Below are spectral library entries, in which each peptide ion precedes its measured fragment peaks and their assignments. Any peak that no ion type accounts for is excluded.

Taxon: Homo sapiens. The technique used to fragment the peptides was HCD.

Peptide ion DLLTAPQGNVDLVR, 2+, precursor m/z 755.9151
175.119 3 y1+
197.128 4 internal-LT-H2O
199.180 3 internal-LL-CO
201.123 13 a2+
215.139 2 internal-LT
226.118 4 internal-PQ
227.175 3 internal-LL
229.118 20 b2+
342.202 7 b3+
387.271 6 y3+
425.239 16 b4-H2O+
443.250 5 b4+
486.289 2 a5+
490.759 3 y9-NH3++
496.277 9 b5-H2O+
499.274 21 y9++
502.297 2 y4+
514.289 3 b5+
534.792 4 y10++
611.278 2 internal-PQGNVD
772.430 10 y7+
882.476 2 y8-H2O+
900.487 5 y8+
979.525 2 y9-H2O+
980.521 3 y9-NH3+
997.541 100 y9+
1068.578 19 y10+
1169.624 20 y11+
Reliability: confident

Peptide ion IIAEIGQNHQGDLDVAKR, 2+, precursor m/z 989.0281
175.119 38 y1+
199.180 19 a2+
201.086 7 internal-AE
227.175 21 b2+
298.212 12 b3+
303.213 9 y2+
314.170 14 internal-IAE
374.249 18 y3+
399.258 11 a4+
427.254 40 b4+
473.318 65 y4+
540.338 7 b5+
569.799 6 y10++
588.346 13 y5+
682.344 6 y12-NH3++
701.429 45 y6+
710.851 6 y13-NH3++
719.360 43 y13++
725.422 5 b7+
767.385 10 y14-NH3++
775.902 41 y14++
816.454 6 y7+
831.419 7 y15-H2O++
831.907 6 y15-NH3++
839.455 5 b8+
840.427 23 y15++
867.434 10 y16-NH3++
873.477 45 y8+
875.944 57 y16++
932.492 12 y17++
948.528 6 a9+
976.518 16 b9+
980.025 27 prec-H2O++
980.515 100 prec-NH3++
984.511 8 y9-NH3+
1001.535 29 y9+
1104.584 16 b10+
1138.597 34 y10+
1235.606 6 y11-NH3+
1252.635 27 y11+
1276.624 23 b12+
1380.695 11 y12+
1420.689 12 y13-NH3+
1437.717 52 y13+
1487.720 4 b14-NH3+
1504.735 22 b14+
1550.799 10 y14+
1603.793 9 b15+
1674.843 5 b16+
1802.935 15 b17+
Reliability: confident

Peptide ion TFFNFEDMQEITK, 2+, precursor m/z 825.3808
120.081 36 imm. F
147.113 7 y1+
221.129 100 a2+
248.161 10 y2+
249.124 72 b2+
262.119 28 internal-FN
361.246 6 y3+
490.286 7 y4+
493.208 6 b4-NH3+
510.234 7 b4+
601.314 6 y5-NH3+
618.346 8 y5+
749.387 11 y6+
864.407 33 y7+
993.459 58 y8+
1140.528 43 y9+
1254.566 29 y10+
1401.640 20 y11+
Reliability: confident

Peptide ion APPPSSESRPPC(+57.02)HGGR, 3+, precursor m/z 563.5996
289.164 1 y3+
382.167 8 y7-NH3++
475.219 8 y13+++
507.571 31 y14+++
512.249 11 y9++
539.921 8 y15+++
620.286 7 y11++
644.302 2 internal-PSSESR
663.801 13 y12++
683.303 2 y6+
703.318 3 y13-H2O++
703.816 7 y13-NH3++
712.327 51 y13++
751.852 5 y14-H2O++
752.342 15 y14-NH3++
760.852 100 y14++
763.330 2 y7-NH3+
780.354 10 y7+
809.379 3 y15++
Reliability: confident